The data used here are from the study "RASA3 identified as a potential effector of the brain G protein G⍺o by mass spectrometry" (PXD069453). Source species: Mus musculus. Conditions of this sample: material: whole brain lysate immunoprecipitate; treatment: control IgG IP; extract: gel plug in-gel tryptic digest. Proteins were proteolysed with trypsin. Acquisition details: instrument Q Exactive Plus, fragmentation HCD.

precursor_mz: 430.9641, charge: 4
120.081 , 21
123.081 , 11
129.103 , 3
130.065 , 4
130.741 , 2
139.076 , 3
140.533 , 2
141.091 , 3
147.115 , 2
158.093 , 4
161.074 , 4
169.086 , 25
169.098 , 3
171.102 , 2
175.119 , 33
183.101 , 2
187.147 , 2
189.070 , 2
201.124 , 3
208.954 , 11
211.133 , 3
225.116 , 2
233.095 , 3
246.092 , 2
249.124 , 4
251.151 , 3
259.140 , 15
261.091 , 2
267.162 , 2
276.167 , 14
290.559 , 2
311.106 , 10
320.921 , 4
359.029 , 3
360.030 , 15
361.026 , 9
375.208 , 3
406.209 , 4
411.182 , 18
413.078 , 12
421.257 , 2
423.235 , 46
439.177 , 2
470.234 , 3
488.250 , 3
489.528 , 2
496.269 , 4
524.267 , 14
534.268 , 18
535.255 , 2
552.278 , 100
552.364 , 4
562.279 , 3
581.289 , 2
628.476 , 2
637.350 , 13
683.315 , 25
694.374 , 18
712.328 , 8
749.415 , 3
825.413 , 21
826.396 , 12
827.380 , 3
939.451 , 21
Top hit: LC[Carbamidomethyl]HLLGMNVMEFTR
Est. probability: 99%
Modified residues: carbamidomethylation on C2; Precursor error: +0.8 ppm; Bond coverage: 11 of 13; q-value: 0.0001; From protein: Myosin-10 (Myh10, Q61879); Position in protein: 381-394; Measured neutral mass: 1719.827 Da
Interpreted peaks: 120.081 F immonium; 158.093 y1-NH3; 161.074 internal GM-CO; 175.119 y1; 189.070 internal GM; 233.095 internal ME-CO; 246.092 internal MN; 249.124 internal FT; 251.151 internal HL; 259.140 y2-NH3; 261.091 internal ME; 276.167 y2; 406.209 y3-NH3; 411.182 b3; 421.257 internal HLLG; 423.235 y3; 470.234 b8^2+; 496.269 a4; 524.267 b4; 534.268 y4-H2O; 535.255 y4-NH3; 552.278 y4; 637.350 b5; 683.315 y5; 694.374 b6; 825.413 b7; 939.451 b8